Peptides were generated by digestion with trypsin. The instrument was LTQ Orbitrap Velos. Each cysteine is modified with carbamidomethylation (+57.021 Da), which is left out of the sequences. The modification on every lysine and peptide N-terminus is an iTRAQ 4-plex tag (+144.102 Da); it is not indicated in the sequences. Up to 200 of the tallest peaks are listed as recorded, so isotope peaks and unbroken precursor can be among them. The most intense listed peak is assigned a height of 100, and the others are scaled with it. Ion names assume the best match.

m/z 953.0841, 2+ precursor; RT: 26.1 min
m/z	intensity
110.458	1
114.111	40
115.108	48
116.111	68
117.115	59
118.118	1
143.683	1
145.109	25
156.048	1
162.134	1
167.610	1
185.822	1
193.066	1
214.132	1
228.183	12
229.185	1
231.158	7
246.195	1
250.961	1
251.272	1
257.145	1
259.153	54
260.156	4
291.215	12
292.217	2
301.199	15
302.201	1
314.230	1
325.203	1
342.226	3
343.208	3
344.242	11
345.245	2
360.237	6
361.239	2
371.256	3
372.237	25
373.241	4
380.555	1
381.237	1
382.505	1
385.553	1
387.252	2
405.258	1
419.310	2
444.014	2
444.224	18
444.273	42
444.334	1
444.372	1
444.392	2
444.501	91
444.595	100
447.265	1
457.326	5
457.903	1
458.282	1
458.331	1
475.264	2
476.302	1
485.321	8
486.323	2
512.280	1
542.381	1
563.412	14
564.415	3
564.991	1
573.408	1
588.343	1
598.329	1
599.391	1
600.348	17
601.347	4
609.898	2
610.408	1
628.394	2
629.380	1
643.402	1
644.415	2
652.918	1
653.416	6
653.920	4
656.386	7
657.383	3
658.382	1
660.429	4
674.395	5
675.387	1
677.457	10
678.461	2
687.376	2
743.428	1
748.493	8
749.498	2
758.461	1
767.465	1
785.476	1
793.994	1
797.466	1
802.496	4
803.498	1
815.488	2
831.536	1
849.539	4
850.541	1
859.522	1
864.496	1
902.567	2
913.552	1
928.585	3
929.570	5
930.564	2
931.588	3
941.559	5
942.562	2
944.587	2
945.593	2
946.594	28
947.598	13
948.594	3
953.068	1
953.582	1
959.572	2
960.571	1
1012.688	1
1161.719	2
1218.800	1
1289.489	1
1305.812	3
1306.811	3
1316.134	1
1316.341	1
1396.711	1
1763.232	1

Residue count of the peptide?
12 amino acid residues.

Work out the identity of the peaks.
y_1 at 291.215, y_2 at 563.412, y_3 at 677.457, y_4 at 748.493, y_5 at 849.539, y_6 at 946.594, y_7 at 1218.800, y_7²⁺ at 609.898, y_8 at 1305.812, y_8²⁺ at 653.416, y_10²⁺ at 767.465, b_1 at 259.153, b_2 at 372.237, b_3 at 485.321, b_4 at 600.348, b_5 at 687.376, b_6 at 959.572, y_3-NH3 at 660.429, y_5-H2O at 831.536, y_6-H2O at 928.585, y_6-NH3 at 929.570, y_8-H2O²⁺ at 644.415, y_10-H2O²⁺ at 758.461, b_6-H2O at 941.559, a_1 at 231.158, a_2 at 344.242, a_3 at 457.326, a_6 at 931.588, int. ANK at 458.282, int. DSK at 475.264, int. PTANK at 656.386, cleaved tag at 145.109, tag reporter at 114.111, tag reporter at 115.108, tag reporter at 116.111, tag reporter at 117.115, tag reporter isotope at 118.118, b_1 isotope at 260.156, y_1 isotope at 292.217, a_2 isotope at 345.245, b_2 isotope at 373.241, a_3 isotope at 458.331, b_3 isotope at 486.323, y_2 isotope at 564.415, b_4 isotope at 601.347, y_8²⁺ isotope at 653.920, int. PTANK isotope at 657.383, int. PTANK 2nd isotope at 658.382, y_3 isotope at 678.461, y_4 isotope at 749.498, y_5 isotope at 850.541, b_6-H2O isotope at 942.562, y_6 isotope at 947.598, y_6 2nd isotope at 948.594, b_6 isotope at 960.571, y_8 isotope at 1306.811

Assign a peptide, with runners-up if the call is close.
NILDSKPTANKK
Posterior probability: 0.99